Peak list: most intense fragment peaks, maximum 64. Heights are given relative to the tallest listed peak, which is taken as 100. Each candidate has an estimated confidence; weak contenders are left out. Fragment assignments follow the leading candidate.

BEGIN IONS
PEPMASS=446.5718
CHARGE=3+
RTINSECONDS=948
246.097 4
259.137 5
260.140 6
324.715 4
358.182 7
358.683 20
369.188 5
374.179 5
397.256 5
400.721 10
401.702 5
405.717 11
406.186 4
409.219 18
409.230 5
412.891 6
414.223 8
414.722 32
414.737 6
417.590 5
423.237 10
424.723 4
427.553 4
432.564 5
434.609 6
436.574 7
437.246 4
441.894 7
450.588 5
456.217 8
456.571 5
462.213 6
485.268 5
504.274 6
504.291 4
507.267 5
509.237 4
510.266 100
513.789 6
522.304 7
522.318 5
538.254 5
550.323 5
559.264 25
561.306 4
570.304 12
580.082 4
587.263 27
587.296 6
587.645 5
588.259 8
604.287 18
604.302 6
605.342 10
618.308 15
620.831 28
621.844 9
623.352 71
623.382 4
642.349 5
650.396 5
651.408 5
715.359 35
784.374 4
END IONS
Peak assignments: 510.266 [y4], 623.352 [y5], 715.359 [b6], 414.722 [b7(2+)], 620.831 [y10(2+)], 587.263 [b5], 559.264 [a5], 405.717 [b7-H2O(2+)], 423.237 [y3], 605.342 [y5-H2O], 456.217 [b4], 414.223 [y10(3+)], 358.182 [b6(2+)], 485.268 [y8(2+)], 259.137 [y2-NH3], 369.188 [b3], 504.291 [internal LSFR]
Sequence: PDRSMKLSFRT
Est. probability: 99%
Elemental formula: C57H96N18O17S
Precursor error: +1.1 ppm
Intensity explained: 56%
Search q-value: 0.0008
Species: Mus musculus

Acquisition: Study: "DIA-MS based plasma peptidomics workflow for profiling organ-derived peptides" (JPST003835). Sample origin: Mus musculus. Sample conditions: material: pancreas; extract: endogenous peptide extract. The peptides were analyzed without enzymatic digestion. Tandem mass spectra were obtained on timsTOF HT.